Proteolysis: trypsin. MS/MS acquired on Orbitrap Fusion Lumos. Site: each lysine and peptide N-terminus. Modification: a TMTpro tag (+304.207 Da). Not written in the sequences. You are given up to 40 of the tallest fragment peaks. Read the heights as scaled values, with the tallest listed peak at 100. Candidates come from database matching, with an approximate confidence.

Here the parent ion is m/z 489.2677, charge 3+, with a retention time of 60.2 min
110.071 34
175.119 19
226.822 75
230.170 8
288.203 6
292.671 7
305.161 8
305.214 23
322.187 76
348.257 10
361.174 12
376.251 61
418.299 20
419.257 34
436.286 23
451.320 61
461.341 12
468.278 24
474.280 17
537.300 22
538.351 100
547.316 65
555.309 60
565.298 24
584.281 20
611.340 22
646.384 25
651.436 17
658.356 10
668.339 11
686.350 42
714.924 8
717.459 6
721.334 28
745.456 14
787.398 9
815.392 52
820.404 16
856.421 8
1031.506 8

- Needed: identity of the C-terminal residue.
  Arginine [R].

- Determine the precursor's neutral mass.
  1464.781 Da, found by subtracting 1.00728 from the m/z and multiplying the difference by 3.

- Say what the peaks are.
  175.119	y1
322.187	y2
584.281	y4
721.334	y5
361.174	y5++
820.404	y6
419.257	b1
547.316	b2
646.384	b3
745.456	b4
305.161	y2-NH3
717.459	a4
110.071	imm H
305.214	cleaved tag

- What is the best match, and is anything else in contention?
  NQVVHFDFR, probability 0.99

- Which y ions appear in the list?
  y1, y2, y4, y5 and y6.

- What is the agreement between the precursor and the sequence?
  Expected m/z 489.2672; deviation +1.0 ppm.